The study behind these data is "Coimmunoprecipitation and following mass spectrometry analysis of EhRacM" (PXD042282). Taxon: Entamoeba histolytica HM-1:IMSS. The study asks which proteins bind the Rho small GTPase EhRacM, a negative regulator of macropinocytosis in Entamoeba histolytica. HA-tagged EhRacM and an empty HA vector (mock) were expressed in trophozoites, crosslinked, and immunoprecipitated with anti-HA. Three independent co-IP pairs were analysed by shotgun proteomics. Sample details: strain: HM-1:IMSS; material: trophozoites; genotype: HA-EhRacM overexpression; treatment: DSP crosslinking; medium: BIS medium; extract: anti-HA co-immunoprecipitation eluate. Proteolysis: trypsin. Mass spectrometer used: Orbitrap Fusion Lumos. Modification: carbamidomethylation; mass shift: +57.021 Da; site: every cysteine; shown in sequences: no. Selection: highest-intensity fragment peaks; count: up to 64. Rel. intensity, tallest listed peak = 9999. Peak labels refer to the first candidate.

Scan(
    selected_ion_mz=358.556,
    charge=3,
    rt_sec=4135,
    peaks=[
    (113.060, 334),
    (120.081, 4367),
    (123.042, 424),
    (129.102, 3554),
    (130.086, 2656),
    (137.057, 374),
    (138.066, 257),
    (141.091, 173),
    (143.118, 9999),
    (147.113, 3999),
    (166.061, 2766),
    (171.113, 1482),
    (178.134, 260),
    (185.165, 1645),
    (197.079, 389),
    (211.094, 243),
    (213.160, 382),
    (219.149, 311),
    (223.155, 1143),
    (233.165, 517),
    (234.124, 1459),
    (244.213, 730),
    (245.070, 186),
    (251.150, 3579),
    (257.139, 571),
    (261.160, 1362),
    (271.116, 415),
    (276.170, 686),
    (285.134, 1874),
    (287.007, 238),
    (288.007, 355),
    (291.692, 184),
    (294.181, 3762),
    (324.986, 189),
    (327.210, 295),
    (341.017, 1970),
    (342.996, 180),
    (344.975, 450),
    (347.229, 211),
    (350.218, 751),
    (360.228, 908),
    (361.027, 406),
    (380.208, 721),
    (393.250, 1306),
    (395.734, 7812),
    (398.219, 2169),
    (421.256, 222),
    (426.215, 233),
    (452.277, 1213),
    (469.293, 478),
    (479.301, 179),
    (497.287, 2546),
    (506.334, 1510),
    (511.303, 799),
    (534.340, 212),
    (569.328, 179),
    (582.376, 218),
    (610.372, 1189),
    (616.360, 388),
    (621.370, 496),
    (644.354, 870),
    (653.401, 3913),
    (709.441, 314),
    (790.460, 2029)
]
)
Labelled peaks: 147.113 is y1 +K, 294.181 is y2 +F, 393.250 is y3 +V, 506.334 is y4 +L, 653.401 is y5 +F, 790.460 is y6 +H, 395.734 is y6^2+, 452.277 is y7^2+ +I, 171.113 is b2 +AV, 421.256 is b4 +IH, 129.102 is y1-H2O, 130.086 is y1-NH3, 276.170 is y2-H2O, 143.118 is a2, 185.165 is internal VI-CO, 213.160 is internal VI, 223.155 is internal IH-CO, 233.165 is internal FL-CO, 251.150 is internal IH, 257.139 is internal HF-CO, 261.160 is internal FL, 285.134 is internal HF, 350.218 is internal VIH, 360.228 is internal FLV, 398.219 is internal IHF, 497.287 is internal VIHF, 511.303 is internal IHFL, 120.081 is F immonium
Best candidate: AVIHFLVFK - 99%
Mods: none
Share of listed intensity explained: 79%
Bond coverage: 7 of 8
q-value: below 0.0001
Protein: Dynamin-like protein (EHI_052740, C4M3R5)
Location: 597-605
Stretches of unproven order: A1-V2